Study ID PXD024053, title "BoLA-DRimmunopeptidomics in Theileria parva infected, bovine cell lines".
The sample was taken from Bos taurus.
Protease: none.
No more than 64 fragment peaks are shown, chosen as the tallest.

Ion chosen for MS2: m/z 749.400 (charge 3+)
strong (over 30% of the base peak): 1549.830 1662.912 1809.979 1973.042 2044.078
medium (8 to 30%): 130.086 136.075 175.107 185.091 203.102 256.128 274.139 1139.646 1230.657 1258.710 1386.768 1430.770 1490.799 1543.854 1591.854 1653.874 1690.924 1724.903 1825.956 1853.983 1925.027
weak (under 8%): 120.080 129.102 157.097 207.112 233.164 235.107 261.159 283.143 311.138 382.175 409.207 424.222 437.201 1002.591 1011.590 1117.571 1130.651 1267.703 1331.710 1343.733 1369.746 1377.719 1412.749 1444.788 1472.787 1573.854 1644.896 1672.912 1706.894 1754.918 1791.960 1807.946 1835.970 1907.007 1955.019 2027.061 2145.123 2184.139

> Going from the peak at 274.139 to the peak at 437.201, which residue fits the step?
That is a gap of 163.062, so it matches tyrosine (Y) (residue mass 163.063).

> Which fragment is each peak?
- y15, 1809.979
- y17, 2044.078
- y16, 1973.042
- y14, 1662.912
- y13, 1549.830
- b3-H2O, 256.128
- b2-H2O, 185.091
- y12, 1386.768
- a2, 175.107
- b2, 203.102
- b3, 274.139
- imm Y, 136.075
- y11, 1258.710
- internal AYF, 382.175
- y15-H2O, 1791.960
- a4, 409.207
- y9, 1002.591
- y10, 1130.651
- y17-NH3, 2027.061
- y12-NH3, 1369.746
- internal YF, 311.138
- b4, 437.201
- internal AY, 235.107
- y14-H2O, 1644.896
- imm F, 120.080
- y18, 2145.123
- internal AY-CO, 207.112
- y16-H2O, 1955.019
- internal YF-CO, 283.143
- internal YFL, 424.222
- internal FL, 261.159
- internal FL-CO, 233.164

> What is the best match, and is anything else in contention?
TTAYFLYQQQGRLDKLTVT
Match confidence: confident
Also possible: none

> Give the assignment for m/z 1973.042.
The signal at m/z 1973.042 is annotated y16: the last 16 residues (YFLYQQQGRLDKLTVT), charge 1+.

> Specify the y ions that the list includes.
y9, y10, y11, y12, y13, y14, y15, y16, y17 and y18.